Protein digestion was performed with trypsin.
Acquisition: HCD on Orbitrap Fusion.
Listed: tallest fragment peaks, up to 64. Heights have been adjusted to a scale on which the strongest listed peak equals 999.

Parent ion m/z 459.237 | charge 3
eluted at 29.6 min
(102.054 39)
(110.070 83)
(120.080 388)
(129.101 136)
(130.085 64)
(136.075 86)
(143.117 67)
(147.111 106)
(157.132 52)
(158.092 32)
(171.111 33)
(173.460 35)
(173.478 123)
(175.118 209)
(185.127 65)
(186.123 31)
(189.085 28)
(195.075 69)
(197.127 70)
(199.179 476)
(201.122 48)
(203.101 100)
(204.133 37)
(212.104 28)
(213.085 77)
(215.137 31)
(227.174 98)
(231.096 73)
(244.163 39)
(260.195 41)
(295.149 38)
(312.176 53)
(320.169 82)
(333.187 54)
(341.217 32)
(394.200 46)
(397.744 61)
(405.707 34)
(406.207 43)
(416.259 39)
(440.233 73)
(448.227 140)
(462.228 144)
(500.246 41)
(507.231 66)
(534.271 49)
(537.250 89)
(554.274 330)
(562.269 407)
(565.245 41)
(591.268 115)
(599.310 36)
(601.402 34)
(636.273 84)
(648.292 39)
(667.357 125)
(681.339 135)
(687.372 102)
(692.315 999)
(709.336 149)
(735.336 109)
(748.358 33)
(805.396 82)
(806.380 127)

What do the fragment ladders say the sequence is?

Precursor (3+) at m/z 459.237: neutral mass 1374.689 Da.

From a start of water plus a proton (19.018), the y ions read from the C-terminal end:
y1 175.118: +156.100 = R
y2 312.176: +137.058 = H
y3 440.233: +128.057 = Q
y4 554.274: +114.041 = N
y5 667.357: +113.083 = L/I
Intact peptide (MH+) less the final y ion: 708.34 = a gap that this step does not resolve

Here is the b series, read from the N-terminus and starting from a proton (1.007):
b2 320.169: +319.162 = a gap (could be R + Y, in either order)
b3 448.227: +128.058 = Q
b4 562.269: +114.042 = N
b5 709.336: +147.067 = F

Sequence with mass gaps: {319.162}QNFLNQHR. Any L could be I.

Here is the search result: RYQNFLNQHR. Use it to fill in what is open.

The gap of 319.162 is RY, calculated 319.164.
Whole peptide: calculated 1374.691 Da, measured 1374.689.

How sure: 0.99
Peak identities: 110.070 is imm H | 120.080 is imm F | 136.075 is imm Y | 158.092 is y1-NH3 | 175.118 is y1 | 212.104 is y3-NH3^2 | 295.149 is y2-NH3 | 312.176 is y2 | 320.169 is b2 | 440.233 is y3 | 448.227 is b3 | 534.271 is a4 | 537.250 is y4-NH3 | 554.274 is y4 | 562.269 is b4 | 667.357 is y5 | 681.339 is a5 | 692.315 is b5-NH3 | 709.336 is b5 | 805.396 is b6-NH3